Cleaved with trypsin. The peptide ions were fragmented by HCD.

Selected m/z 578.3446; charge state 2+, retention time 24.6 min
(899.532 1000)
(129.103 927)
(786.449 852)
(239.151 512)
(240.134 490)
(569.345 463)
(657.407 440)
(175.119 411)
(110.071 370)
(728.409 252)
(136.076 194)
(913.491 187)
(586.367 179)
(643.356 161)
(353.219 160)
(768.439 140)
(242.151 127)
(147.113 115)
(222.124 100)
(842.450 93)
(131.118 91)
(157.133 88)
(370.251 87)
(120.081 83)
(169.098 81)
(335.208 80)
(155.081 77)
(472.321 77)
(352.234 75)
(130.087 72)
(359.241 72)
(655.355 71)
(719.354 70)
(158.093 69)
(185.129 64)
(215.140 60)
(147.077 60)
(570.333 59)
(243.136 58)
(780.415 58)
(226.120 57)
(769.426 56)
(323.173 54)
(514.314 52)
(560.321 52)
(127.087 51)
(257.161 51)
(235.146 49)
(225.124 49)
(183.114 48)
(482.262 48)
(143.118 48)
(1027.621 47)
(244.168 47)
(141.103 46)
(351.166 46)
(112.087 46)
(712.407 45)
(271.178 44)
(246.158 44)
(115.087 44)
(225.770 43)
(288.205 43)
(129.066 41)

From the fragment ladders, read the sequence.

Precursor m/z = 578.3446, charge = 2+, neutral mass = 1154.675 Da.

y series, read from the C-terminus, beginning at water plus a proton (19.018):
y1 175.119: +156.101 = R
y2 288.205: +113.086 = L/I
y3 359.241: +71.036 = A
y4 472.321: +113.080 = L/I
y5 586.367: +114.046 = N
y6 657.407: +71.040 = A
y7 786.449: +129.042 = E
y8 899.532: +113.083 = L/I
y9 1027.621: +128.089 = K
Final y -> MH+: 128.06 = Q

Starting from a proton (1.007), the b series reads from the N-terminus:
b2 257.161: +256.154 = maybe K + Q; order not shown
b3 370.251: +113.090 = L/I
b5 570.333: +200.082 = maybe A + E; order not shown

The matched peptide reads QKIEANLALR and has a calculated mass of 1154.677 Da. The masses do not tell L from I, so that choice is not read from the ladders.

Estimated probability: 99%
Peak labels: {"112.087": "immonium R-NH3", "157.133": "int. LA-CO", "158.093": "y1-NH3", "175.119": "y1", "185.129": "int. LA", "215.140": "int. IE-CO", "225.124": "int. IE-H2O", "239.151": "b2-H2O", "240.134": "b2-NH3", "243.136": "int. IE", "257.161": "b2", "271.178": "y2-NH3", "288.205": "y2", "352.234": "b3-H2O", "353.219": "b3-NH3", "359.241": "y3", "370.251": "b3", "472.321": "y4", "482.262": "b4-NH3", "514.314": "y9(2+)", "569.345": "p-H2O(2+)", "570.333": "b5", "586.367": "y5", "657.407": "y6", "768.439": "y7-H2O", "769.426": "y7-NH3", "780.415": "b7-NH3", "786.449": "y7", "899.532": "y8", "1027.621": "y9"}